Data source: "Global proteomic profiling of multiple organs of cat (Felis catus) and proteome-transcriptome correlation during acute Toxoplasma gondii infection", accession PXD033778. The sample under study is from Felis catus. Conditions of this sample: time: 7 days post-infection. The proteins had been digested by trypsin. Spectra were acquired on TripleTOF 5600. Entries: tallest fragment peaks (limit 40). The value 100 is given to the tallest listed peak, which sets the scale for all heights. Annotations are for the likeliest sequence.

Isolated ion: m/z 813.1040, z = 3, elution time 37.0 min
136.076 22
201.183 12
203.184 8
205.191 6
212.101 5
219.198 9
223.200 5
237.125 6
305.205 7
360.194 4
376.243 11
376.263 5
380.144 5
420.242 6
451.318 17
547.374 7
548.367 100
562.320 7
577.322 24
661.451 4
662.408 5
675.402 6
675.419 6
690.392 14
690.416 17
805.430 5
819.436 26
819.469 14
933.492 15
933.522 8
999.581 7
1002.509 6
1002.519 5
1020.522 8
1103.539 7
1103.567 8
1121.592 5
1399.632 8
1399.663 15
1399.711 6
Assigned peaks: {"548.37": "y2", "819.44": "b5", "577.32": "b3", "136.08": "imm Y", "690.42": "b4", "451.32": "y1", "1399.66": "b10", "933.49": "b6", "376.24": "b1", "1103.57": "b8-18", "1020.52": "b7", "380.14": "TYD internal", "662.41": "a4", "1002.52": "b7-18", "661.45": "y3"}
Proposed peptides:
1. (+304.21)-ASNLENSTYDLYTIPK(+304.21), 99%
PTMs: an iTRAQ 8-plex tag on the N-terminus and an iTRAQ 8-plex tag on K16; Calculated monoisotopic mass: 2436.2998 Da; Share of listed intensity explained: 61%; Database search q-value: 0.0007; Organism: Felis catus; Precursor neutral mass: 2436.290 Da; Order not shown by the fragments: S2-N3, T8-D10, L11-T13